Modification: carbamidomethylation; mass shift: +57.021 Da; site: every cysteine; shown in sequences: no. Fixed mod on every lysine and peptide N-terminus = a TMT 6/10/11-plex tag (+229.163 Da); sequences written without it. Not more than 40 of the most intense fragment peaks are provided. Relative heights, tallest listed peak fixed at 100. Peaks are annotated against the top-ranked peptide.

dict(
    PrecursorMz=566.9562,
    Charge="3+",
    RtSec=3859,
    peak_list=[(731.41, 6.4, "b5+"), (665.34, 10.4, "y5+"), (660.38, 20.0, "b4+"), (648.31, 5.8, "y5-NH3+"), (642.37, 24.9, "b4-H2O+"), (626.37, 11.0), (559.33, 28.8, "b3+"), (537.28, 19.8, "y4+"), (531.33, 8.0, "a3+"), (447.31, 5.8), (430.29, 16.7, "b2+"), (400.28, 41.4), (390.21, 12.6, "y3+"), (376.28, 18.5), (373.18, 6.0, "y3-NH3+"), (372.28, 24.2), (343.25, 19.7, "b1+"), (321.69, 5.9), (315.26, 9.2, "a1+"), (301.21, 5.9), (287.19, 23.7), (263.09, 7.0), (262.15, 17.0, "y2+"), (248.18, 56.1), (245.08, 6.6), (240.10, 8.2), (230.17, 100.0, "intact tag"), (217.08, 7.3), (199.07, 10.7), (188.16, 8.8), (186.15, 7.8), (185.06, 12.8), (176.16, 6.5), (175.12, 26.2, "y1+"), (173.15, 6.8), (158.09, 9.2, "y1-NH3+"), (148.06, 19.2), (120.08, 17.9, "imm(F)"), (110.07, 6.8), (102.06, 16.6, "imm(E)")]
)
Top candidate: LSETASSEQFQSR
P(correct): 0.99
Other contenders: -
Elemental formula: C68[13C]4H116N19[15N]O27
Precursor error: +2.6 ppm
Matched intensity: 55%
Measured neutral mass: 1697.847 Da

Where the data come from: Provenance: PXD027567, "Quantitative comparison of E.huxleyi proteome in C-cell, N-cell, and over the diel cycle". Taxon: Emiliania huxleyi. Proteins were proteolysed with trypsin. Fragmentation was carried out by HCD, with Q Exactive HF as the instrument.